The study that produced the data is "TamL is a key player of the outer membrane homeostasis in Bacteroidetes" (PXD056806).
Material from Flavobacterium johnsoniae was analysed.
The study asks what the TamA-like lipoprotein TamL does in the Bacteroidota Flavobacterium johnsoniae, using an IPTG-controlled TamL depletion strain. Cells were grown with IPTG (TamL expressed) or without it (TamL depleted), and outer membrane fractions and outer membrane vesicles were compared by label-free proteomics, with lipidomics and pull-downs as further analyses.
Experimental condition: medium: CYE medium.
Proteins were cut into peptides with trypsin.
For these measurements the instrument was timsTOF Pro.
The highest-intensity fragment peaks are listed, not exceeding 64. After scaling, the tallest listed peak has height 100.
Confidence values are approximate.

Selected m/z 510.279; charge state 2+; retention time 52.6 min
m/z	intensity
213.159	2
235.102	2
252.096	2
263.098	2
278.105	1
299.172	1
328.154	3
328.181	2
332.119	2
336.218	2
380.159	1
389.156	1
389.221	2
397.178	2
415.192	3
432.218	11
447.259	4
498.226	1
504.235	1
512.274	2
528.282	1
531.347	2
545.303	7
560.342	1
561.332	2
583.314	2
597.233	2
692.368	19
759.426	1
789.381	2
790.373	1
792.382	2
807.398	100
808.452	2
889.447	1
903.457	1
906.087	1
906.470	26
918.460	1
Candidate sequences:
  LVDFIQER, almost certain, 99%
PTMs: none
Molecular formula: C46H74N12O14
Explained intensity: 79%
Backbone bonds with an ion: 5 of 7
Measured neutral mass: 1018.543 Da
Labelled peaks: {"213.159": "b2", "328.181": "b3", "415.192": "y3-NH3", "432.218": "y3", "528.282": "y4-NH3", "545.303": "y4", "692.368": "y5", "789.381": "y6-H2O", "790.373": "y6-NH3", "807.398": "y6", "889.447": "y7-NH3", "906.470": "y7"}